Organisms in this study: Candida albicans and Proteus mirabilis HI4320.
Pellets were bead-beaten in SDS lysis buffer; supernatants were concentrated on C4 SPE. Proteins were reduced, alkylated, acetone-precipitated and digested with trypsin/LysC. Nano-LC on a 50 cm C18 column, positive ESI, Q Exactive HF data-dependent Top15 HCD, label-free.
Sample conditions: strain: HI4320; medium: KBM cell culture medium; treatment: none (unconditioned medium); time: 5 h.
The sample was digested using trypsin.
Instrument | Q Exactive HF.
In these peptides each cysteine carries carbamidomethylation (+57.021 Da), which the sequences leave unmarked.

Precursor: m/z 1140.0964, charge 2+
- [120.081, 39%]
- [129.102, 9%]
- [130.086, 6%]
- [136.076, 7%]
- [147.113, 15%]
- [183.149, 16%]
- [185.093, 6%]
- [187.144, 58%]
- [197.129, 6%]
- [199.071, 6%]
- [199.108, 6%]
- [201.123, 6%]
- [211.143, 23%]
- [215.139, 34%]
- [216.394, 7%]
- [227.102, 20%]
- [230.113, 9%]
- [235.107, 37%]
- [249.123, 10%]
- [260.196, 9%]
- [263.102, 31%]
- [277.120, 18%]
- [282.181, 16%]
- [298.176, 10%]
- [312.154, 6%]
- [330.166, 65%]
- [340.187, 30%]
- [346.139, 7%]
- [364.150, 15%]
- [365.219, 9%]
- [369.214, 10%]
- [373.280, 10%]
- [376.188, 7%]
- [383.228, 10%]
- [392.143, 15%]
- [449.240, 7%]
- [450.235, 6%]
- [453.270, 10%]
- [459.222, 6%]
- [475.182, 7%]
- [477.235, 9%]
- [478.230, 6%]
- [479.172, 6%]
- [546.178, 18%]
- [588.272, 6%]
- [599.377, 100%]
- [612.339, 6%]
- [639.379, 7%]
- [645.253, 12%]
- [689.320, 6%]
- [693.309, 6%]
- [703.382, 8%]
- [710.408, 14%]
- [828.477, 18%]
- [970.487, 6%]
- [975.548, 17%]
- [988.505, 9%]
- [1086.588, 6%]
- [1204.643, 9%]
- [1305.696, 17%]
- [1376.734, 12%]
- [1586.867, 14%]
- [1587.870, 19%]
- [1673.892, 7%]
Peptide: TLDFESPLATTQFTQPELLK, 99%
PTMs: none | Formula: C104H163N23O34 | Mass error: +2.2 ppm | Share of listed intensity explained: 87% | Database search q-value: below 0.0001 | Source protein: UPF0246 protein PMI0005 (PMI0005, B4F2V1) | Position in protein: 10-29 | Taxon: Proteus mirabilis | Precursor neutral mass: 2278.178 Da | Stretches of unproven order: T1-L2, P7-L8, T11-Q12, T14-Q15, P16-E17
Annotation: 120.081 immonium F | 129.102 y1-H2O | 130.086 y1-NH3 | 147.113 y1 | 183.149 int PL-CO | 185.093 int SP | 187.144 a2 | 197.129 b2-H2O | 199.108 int PE-CO | 211.143 int PL | 215.139 b2 | 227.102 int PE | 230.113 int TQ | 235.107 int DF-CO | 249.123 int FT | 260.196 y2 | 263.102 int DF | 277.120 int FE | 282.181 int PLA | 298.176 int SPL | 312.154 b3-H2O | 330.166 b3 | 340.187 int PEL | 346.139 int FES-H2O | 364.150 int FES | 369.214 int SPLA | 373.280 y3 | 376.188 int LDF | 383.228 int PLAT | 392.143 int DFE | 449.240 a4 | 453.270 int PELL | 459.222 b4-H2O | 477.235 b4 | 478.230 int TTQF | 479.172 int DFES | 588.272 b5-H2O | 599.377 y5 | 693.309 b6 | 710.408 y6-NH3 | 828.477 y7 | 975.548 y8 | 1086.588 y9-NH3 | 1204.643 y10 | 1305.696 y11 | 1376.734 y12 | 1586.867 y14 | 1587.870 y14 isotope | 1673.892 y15